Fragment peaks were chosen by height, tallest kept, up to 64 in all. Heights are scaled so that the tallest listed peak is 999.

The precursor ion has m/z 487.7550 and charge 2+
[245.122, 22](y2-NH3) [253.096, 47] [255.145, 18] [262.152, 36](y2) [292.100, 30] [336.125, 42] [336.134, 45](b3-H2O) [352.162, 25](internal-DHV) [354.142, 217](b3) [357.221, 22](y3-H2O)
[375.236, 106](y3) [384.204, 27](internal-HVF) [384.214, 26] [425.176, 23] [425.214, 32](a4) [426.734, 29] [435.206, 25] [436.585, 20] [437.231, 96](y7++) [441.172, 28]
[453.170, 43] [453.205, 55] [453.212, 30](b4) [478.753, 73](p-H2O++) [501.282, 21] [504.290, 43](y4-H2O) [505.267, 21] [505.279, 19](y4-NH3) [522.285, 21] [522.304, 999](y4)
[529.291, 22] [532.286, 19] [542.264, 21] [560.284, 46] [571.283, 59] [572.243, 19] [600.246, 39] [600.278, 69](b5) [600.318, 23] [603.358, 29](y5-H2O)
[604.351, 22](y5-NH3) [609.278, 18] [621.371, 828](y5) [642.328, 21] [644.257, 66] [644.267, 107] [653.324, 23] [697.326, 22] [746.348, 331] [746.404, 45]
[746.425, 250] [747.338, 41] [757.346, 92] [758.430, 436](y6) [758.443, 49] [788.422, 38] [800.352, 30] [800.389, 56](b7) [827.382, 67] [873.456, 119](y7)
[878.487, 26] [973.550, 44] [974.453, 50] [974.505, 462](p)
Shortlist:
1) TDHVFISR, confident
PTMs: none | Chemical formula: C43H67N13O13 | Theoretical neutral mass: 973.4981 Da | Mass error: -2.7 ppm | Bond coverage: 7 of 7

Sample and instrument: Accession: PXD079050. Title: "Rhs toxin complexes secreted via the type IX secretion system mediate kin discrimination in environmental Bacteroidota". Organism(s): Chryseobacterium nematophagum. Sample details: material: culture supernatant (secreted proteins); time: overnight culture; extract: TCA precipitation. The sample was digested using trypsin. Instrument: timsTOF HT.